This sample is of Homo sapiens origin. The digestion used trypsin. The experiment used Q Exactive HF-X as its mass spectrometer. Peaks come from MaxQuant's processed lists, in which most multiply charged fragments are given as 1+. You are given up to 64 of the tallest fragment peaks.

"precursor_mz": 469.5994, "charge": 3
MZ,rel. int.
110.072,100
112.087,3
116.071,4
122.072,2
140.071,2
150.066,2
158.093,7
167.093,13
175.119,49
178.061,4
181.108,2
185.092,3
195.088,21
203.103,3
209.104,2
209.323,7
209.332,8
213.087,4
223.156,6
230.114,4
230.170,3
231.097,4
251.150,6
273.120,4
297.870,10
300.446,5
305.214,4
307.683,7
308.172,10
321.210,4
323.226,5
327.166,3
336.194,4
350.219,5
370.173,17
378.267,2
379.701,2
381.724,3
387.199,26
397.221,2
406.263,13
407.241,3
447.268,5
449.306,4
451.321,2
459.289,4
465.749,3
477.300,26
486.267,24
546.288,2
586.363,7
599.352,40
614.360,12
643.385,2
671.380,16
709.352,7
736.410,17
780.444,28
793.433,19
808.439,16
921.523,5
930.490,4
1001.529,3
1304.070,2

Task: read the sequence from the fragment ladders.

Precursor record: m/z 469.5994 | charge 3+ | neutral mass 1405.776 Da.

The y-ion series, read from the C-terminus, with a start of 19.018 (water plus a proton):
y1 175.119: +156.101 = R
y3 387.199: +212.080 = a mass that would fit D + P
y4 486.267: +99.068 = V
y5 599.352: +113.085 = L/I
y6 736.410: +137.058 = H
y7 793.433: +57.023 = G
y8 930.490: +137.057 = H
y9 1001.529: +71.039 = A
Beyond the last y ion, up to the whole peptide (MH+): 405.25 = T with the terminal +304.21

The b-ion series, read from the N-terminus, with a start of 1.007 (one proton):
b1 406.263: +405.256 = T with the terminal +304.21
b2 477.300: +71.037 = A
b3 614.360: +137.060 = H
b4 671.380: +57.020 = G
b5 808.439: +137.059 = H
b6 921.523: +113.084 = L/I

So far the sequence reads (tmtpro)-TAHGHLV(212.080 Da)R, with masses in place of the unread parts. Read L as L or I.

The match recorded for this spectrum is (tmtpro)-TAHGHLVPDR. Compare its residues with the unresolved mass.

212.080 Da is PD, whose residues add up to 212.080.
Whole peptide: calculated 1405.775 Da, measured 1405.776.

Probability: 99%
Annotation:
- Imm-H, 110.072
- y(1), 175.119
- y(5), 599.352
- a(5), 780.444
- b(2), 477.300
- y(3), 387.199
- y(4), 486.267
- internal-HG, 195.088
- y(7), 793.433
- y(3)-17, 370.173
- y(6), 736.410
- b(4), 671.380
- b(5), 808.439
- internal-HG-28, 167.093
- b(1), 406.263
- b(3), 614.360
- internal-GHL, 308.172
- a(3), 586.363
- b(3)^2, 307.683
- y(1)-17, 158.093
- internal-HL, 251.150
- internal-HL-28, 223.156
- internal-HLV, 350.219
- b(6), 921.523
- internal-HLVP, 447.268
- internal-PD, 213.087
- y(2)-17, 273.120
- y(8), 930.490
- b(2)-18, 459.289
- a(2), 449.306
- cleaved tag, 305.214
- b(4)^2, 336.194
- y(8)^2, 465.749
- internal-PD-28, 185.092
- y(9), 1001.529
- Imm-R-17, 112.087
- internal-GHLV, 407.241
- internal-AH-28, 181.108
- internal-AH, 209.104
- a(1), 378.267
- y(7)^2, 397.221
- a(4), 643.385